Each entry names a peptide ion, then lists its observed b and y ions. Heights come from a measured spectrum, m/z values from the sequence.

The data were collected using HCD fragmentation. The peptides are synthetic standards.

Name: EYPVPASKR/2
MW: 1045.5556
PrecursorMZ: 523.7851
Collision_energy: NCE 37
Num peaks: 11
175.1190 8 y1
279.6715 27 y5²⁺
293.1132 8 b2
329.2057 1 y6²⁺
377.7321 3 y7²⁺
390.1660 2 b3
390.2459 3 y3
461.2831 4 y4
558.3358 100 y5
657.4042 6 y6
754.4570 40 y7

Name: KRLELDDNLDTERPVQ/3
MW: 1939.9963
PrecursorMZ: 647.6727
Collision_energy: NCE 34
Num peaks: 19
147.0764 100 y1
246.1448 4 y2
343.1976 11 y3
378.2242 10 b6²⁺
435.7376 14 b7²⁺
492.7591 14 b8²⁺
499.2987 9 y4
527.3300 12 b4
549.3011 6 b9²⁺
606.8146 5 b10²⁺
628.3413 20 y5
640.4141 11 b5
729.3890 61 y6
755.4410 20 b6
844.4159 89 y7
870.4680 21 b7
897.9709 7 b15²⁺
957.5000 18 y8
984.5109 30 b8

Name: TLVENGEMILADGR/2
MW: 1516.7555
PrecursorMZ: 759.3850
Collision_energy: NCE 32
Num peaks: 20
175.1190 9 y1
215.1390 100 b2
232.1404 56 y2
314.2074 17 b3
347.1674 13 y3
418.2045 23 y4
443.2500 5 b4
531.2885 41 y5
557.2930 3 b5
644.3726 30 y6
652.3192 1 y12²⁺
743.3570 1 b7
775.4131 43 y7
874.3975 2 b8
904.4557 17 y8
961.4772 47 y9
1075.5200 70 y10
1204.5626 79 y11
1286.6296 6 b12
1303.6311 42 y12

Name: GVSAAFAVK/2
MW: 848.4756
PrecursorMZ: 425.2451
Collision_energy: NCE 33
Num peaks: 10
147.1128 64 y1
157.0972 38 b2
244.1292 9 b3
246.1812 28 y2
317.2183 28 y3
464.2867 26 y4
535.3239 42 y5
606.3610 20 y6
693.3930 100 y7
703.3774 4 b8

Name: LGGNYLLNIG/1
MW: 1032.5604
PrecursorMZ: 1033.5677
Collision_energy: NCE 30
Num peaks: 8
228.1343 38 b3
303.1663 10 y3
342.1772 28 b4
505.2405 100 b5
618.3246 72 b6
731.4086 17 b7
845.4516 22 b8
958.5356 26 b9

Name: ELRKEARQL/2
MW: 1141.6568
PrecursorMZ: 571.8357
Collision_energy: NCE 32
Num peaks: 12
243.1339 7 b2
399.2350 11 b3
442.2591 40 b7²⁺
450.7723 21 y7²⁺
487.2987 35 y4
506.2883 25 b8²⁺
507.3144 100 y8²⁺
527.3300 4 b4
616.3413 7 y5
656.3726 17 b5
744.4363 28 y6
883.5108 9 b7

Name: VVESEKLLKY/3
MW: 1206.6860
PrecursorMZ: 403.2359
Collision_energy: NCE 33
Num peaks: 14
182.0812 99 y1
199.1441 35 b2
310.1761 100 y2
328.1867 3 b3
332.7232 4 y5²⁺
423.2602 24 y3
440.7606 22 y7²⁺
505.2819 24 y8²⁺
536.3442 23 y4
554.8160 18 y9²⁺
664.4392 23 y5
793.4818 13 y6
880.5139 55 y7
1009.5565 23 y8

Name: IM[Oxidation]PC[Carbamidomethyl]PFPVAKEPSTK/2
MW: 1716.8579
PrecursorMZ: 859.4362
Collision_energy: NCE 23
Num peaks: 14
261.1267 14 b2
432.2453 7 y4
518.2101 4 b4
561.2878 1 y5
600.8348 2 y11²⁺
680.8501 1 y12²⁺
729.3765 100 y13²⁺
760.4199 2 y7
762.3314 2 b6
802.8942 4 y14²⁺
956.5411 5 y9
1200.6624 13 y11
1286.6272 3 b11
1457.7457 22 y13

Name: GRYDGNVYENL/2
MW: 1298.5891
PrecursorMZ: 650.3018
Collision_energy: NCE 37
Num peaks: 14
132.1019 14 y1
214.1299 6 b2
246.1448 23 y2
332.1459 3 b6²⁺
375.1874 2 y3
377.1932 2 b3
381.6801 4 b7²⁺
492.2201 44 b4
549.2416 9 b5
663.2845 98 b6
762.3529 100 b7
925.4163 33 b8
1054.4589 29 b9
1168.5018 8 b10

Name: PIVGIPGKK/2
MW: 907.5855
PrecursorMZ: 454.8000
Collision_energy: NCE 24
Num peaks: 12
147.1128 5 y1
211.1441 47 b2
310.2125 11 b3
367.2340 6 b4
406.2737 4 y8²⁺
429.2820 24 y4
480.3181 8 b5
542.3661 2 y5
599.3875 30 y6
698.4559 100 y7
762.4872 2 b8
811.5400 14 y8

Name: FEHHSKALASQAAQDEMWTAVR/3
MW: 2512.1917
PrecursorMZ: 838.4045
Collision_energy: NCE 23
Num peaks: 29
175.1190 3 y1
345.2245 1 y3
446.2722 3 y4
554.7803 2 b10²⁺
618.8096 4 b11²⁺
632.3515 3 y5
654.3282 7 b12²⁺
689.8467 7 b13²⁺
746.8461 1 y13²⁺
753.8760 6 b14²⁺
763.3920 3 y6
811.3895 4 b15²⁺
838.9067 100 y15²⁺
875.9108 2 b16²⁺
892.4346 3 y7
941.4310 2 b17²⁺
950.4843 1 b8
981.9887 2 y18²⁺
1007.4615 6 y8
1021.5214 2 b9
1034.4707 2 b18²⁺
1050.5182 2 y19²⁺
1084.9945 2 b19²⁺
1120.5131 2 b20²⁺
1135.5200 6 y9
1170.0474 1 b21²⁺
1206.5571 6 y10
1277.5942 3 y11
1492.6849 1 y13

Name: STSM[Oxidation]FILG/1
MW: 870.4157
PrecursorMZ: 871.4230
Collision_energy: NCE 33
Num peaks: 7
189.0870 6 b2
189.1234 8 y2
276.1190 14 b3
423.1544 77 b4
570.2228 100 b5
683.3069 29 b6
796.3909 4 b7